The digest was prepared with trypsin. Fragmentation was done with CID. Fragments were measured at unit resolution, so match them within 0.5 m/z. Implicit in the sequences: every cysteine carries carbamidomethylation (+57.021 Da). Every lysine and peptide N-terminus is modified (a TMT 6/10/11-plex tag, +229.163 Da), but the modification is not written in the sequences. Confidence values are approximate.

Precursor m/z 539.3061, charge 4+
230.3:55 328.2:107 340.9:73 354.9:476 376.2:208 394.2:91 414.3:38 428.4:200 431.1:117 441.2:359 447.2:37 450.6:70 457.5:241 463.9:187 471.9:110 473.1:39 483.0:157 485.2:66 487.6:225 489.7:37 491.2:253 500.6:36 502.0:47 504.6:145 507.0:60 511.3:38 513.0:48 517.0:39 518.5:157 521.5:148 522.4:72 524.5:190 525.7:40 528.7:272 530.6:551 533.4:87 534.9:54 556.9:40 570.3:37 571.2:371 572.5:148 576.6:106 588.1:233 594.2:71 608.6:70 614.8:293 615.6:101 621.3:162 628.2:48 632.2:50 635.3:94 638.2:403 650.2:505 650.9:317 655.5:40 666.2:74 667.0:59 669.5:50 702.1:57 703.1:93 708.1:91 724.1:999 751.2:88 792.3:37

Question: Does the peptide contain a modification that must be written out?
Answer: None.

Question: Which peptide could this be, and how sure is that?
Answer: ELVHFAWEHFKPR
Estimated confidence: 0.99

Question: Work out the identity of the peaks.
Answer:
y5²⁺: 457.5
y7²⁺: 614.8
y8²⁺: 650.2
y9²⁺: 724.1
b3: 571.2
b4²⁺: 354.9
b6²⁺: 463.9
b7²⁺: 556.9
b8²⁺: 621.3

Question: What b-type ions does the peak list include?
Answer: b3, b4, b6, b7 and b8.

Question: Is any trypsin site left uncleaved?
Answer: Count: 0.

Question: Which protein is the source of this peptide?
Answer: Opioid growth factor receptor (Ogfr, Q99PG2), residues 259 to 271.

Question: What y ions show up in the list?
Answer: y5, y7, y8 and y9.